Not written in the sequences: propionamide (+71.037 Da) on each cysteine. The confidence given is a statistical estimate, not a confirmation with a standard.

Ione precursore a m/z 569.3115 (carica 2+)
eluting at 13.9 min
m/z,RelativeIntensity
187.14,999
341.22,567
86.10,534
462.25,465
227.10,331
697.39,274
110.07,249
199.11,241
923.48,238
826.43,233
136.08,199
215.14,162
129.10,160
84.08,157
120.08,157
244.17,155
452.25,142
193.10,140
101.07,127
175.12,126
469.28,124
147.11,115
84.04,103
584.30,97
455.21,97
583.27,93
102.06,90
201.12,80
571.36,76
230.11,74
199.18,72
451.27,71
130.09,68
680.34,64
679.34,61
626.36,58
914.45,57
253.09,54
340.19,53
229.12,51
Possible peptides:
- TIPELDQPPK (0.99)
Chemical formula: C51H84N12O17
Mass error: +0.6 ppm
Share of listed intensity explained: 81%
Bond coverage: 8 of 9
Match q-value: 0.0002
Species: Homo sapiens
Residues whose order the peaks leave open: T1-I2
Fragment annotation: 84.04 imm. E-H2O, 84.08 imm. K-NH3, 86.10 imm. L/I, 101.07 imm. Q, 102.06 imm. E, 129.10 y1-H2O, 130.09 y1-NH3, 147.11 y1, 187.14 a2, 199.11 internal-PE-CO, 201.12 internal-LD-CO, 215.14 b2, 227.10 internal-PE, 229.12 internal-LD, 244.17 y2, 340.19 y6-H2O 2+, 341.22 y3, 451.27 y4-H2O, 452.25 y4-NH3, 455.21 internal-PELD, 462.25 y8 2+, 469.28 y4, 583.27 internal-PELDQ, 584.30 y5, 697.39 y6, 826.43 y7, 923.48 y8

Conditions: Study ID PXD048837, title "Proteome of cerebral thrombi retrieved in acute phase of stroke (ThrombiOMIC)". Sampled organism(s): Homo sapiens. Experimental condition: material: cerebral thrombus; clinical group: acute ischemic stroke with large vessel occlusion; treatment: mechanical thrombectomy; extract: gel portion 130-40 kDa, in-gel tryptic digest. Digestion of the proteins employed trypsin. Spectra were acquired by HCD fragmentation; the instrument was Q Exactive.